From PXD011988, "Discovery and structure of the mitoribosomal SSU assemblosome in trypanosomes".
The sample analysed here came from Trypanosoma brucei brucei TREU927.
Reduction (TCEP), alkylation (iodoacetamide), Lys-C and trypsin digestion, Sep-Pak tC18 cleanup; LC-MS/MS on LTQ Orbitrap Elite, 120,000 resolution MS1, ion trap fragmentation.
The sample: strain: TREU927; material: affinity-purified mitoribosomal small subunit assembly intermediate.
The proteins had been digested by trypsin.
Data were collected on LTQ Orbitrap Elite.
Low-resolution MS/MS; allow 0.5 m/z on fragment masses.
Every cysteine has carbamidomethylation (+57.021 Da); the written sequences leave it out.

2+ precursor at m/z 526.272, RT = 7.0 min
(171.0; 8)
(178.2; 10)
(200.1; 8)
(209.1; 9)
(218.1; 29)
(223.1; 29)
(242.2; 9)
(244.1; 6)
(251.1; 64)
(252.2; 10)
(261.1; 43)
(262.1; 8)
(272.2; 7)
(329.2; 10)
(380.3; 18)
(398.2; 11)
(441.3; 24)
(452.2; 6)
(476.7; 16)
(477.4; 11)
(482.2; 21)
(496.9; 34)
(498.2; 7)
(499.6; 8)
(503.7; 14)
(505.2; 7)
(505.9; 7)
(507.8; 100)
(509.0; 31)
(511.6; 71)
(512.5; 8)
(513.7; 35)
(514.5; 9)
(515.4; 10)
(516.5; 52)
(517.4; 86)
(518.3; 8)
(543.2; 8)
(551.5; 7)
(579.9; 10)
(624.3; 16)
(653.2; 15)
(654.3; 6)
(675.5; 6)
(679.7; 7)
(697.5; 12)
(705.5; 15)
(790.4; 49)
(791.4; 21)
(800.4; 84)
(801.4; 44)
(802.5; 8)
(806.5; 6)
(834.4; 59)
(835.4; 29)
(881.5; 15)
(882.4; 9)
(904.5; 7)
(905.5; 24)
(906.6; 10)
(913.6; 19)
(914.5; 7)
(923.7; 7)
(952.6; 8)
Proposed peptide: VAAIQAEEAK, carrying a sodium ion in place of a proton (+21.982 Da) at an undetermined site
Chance of being right: 0.90
Taxon: Trypanosoma brucei; Precursor neutral mass: 1050.529 Da
Labelled peaks: {"p-18(2+)": 517.4, "b8": 834.4, "y2": 218.1, "b8 M+1": 835.4, "b9": 905.5, "y8(2+)": 441.3, "y9(2+)": 476.7, "b7": 705.5, "y8": 881.5, "y6": 697.5, "y3-18": 329.2, "b9 M+1": 906.6, "y8 M+1": 882.4, "b3": 242.2, "y9": 952.6, "b2": 171.0, "y2-18": 200.1, "y4": 498.2}